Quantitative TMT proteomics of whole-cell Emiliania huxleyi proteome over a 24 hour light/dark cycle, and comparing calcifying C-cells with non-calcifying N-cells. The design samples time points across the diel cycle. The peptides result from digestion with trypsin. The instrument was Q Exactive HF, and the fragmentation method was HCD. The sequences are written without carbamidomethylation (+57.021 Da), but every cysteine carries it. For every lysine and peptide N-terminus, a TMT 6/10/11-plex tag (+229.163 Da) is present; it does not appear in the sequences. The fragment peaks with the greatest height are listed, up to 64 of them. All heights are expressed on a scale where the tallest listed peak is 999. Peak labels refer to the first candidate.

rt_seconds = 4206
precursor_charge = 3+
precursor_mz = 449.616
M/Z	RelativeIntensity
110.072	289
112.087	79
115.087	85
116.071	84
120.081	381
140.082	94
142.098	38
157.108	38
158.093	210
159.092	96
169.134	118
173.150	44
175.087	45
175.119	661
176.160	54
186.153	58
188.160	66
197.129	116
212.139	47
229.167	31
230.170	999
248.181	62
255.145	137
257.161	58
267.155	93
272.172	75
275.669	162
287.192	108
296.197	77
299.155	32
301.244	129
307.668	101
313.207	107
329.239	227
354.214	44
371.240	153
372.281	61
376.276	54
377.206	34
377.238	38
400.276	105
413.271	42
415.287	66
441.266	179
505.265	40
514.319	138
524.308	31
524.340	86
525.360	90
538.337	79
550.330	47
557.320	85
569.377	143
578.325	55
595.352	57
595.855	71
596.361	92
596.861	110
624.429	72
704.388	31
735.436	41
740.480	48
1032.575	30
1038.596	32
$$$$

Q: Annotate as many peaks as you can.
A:
- 230.170: whole tag
- 175.119: y_1
- 120.081: imm(F)
- 158.093: y_1-17
- 514.319: b_3
- 255.145: y_2-17
- 287.192: b_1
- 400.276: b_2
- 112.087: imm(R-17)
- 538.337: b_6^2+
- 272.172: y_2
- 372.281: a_2
- 157.108: y_1-18

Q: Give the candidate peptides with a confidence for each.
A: GINFGKPR, probability 99%

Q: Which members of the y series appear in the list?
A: y1 and y2.

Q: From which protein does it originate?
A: Ribosomal protein L15 (EHUX00137_LOCUS41662, A0A7S3TQQ8), residues 88 to 95; number of other genes with the same peptide: 1.

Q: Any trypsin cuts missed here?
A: Zero missed sites.

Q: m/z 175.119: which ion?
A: Assignment for m/z 175.119: y_1, i.e. the last residue (R), charge 1+.